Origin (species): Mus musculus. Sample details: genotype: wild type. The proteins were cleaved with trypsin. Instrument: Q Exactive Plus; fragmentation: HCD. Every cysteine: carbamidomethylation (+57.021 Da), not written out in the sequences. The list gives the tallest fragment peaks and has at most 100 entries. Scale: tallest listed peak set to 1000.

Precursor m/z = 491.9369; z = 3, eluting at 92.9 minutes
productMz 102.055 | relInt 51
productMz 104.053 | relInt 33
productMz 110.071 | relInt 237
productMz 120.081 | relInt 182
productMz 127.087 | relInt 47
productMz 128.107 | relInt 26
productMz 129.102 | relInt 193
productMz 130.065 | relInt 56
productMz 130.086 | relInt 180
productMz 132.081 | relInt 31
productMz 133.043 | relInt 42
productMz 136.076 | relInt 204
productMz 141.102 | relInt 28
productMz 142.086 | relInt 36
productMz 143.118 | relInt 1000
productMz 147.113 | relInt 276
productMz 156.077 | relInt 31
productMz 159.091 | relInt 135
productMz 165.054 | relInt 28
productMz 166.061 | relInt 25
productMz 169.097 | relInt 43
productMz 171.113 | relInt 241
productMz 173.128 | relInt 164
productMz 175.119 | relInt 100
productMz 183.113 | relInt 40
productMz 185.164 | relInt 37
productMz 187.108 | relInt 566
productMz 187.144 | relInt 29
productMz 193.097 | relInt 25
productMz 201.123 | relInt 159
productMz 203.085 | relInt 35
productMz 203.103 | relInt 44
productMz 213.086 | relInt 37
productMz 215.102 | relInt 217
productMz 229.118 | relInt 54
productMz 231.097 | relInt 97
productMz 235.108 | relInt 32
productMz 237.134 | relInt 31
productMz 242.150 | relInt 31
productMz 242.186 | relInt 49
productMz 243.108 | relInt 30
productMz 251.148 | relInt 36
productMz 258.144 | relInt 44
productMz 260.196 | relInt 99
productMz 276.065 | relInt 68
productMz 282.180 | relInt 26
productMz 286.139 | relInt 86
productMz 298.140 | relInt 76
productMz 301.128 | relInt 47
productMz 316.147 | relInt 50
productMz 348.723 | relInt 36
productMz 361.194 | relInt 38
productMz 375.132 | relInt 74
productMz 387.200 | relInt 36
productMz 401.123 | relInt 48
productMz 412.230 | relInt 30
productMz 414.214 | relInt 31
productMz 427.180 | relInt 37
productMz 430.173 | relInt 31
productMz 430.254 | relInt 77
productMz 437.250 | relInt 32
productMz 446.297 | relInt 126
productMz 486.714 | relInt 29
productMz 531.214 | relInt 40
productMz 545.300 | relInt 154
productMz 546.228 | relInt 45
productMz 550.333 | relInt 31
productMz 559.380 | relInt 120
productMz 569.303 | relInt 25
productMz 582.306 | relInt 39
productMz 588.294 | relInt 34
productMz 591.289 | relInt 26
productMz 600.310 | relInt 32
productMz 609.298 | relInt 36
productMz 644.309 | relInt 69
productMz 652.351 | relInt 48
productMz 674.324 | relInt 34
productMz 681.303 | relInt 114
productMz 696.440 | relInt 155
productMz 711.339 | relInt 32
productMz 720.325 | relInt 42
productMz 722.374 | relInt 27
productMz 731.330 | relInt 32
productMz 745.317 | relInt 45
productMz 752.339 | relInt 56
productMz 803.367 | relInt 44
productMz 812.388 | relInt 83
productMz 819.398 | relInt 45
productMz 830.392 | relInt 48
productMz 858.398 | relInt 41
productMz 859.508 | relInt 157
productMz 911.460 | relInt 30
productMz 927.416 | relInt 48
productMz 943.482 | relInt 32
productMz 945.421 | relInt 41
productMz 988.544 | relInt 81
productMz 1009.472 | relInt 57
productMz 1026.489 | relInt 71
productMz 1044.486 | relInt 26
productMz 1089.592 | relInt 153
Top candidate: AVDVTEYHLSVIK (99%)
Chemical formula: C67H108N16O21
Theoretical neutral mass: 1472.7875 Da
Precursor error: +0.9 ppm
Bond coverage: 10 of 12
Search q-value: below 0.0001
Protein match: Synaptotagmin-12 (Syt12, Q920N7)
Residues: 2-14
Species: Mus musculus
Order taken from the database: A1-V2, S10-V11
Peak identities:
- 102.055: imm. E
- 110.071: imm. H
- 129.102: y1-H2O
- 130.086: y1-NH3
- 136.076: imm. Y
- 143.118: a2
- 147.113: y1
- 169.097: internal-SV-H2O
- 171.113: b2
- 173.128: internal-VT-CO
- 183.113: internal-VT-H2O
- 187.108: internal-SV
- 201.123: internal-VT
- 203.103: internal-TE-CO
- 213.086: internal-TE-H2O
- 215.102: internal-VD
- 231.097: internal-TE
- 242.186: y2-H2O
- 251.148: internal-HL
- 258.144: a3
- 260.196: y2
- 286.139: b3
- 301.128: internal-YH
- 348.723: y6++
- 414.214: internal-YHL
- 430.173: internal-EYH
- 430.254: y7++
- 437.250: internal-HLSV
- 446.297: y4
- 545.300: y9++
- 559.380: y5
- 652.351: y11++
- 696.440: y6
- 859.508: y7
- 988.544: y8
- 1089.592: y9
Likely interfering peptide: CDVLWEDFHQK, 3+, precursor 492.89. Ions: b2 276.065, b3 375.132, y3 412.230, y5 674.324, y6 803.367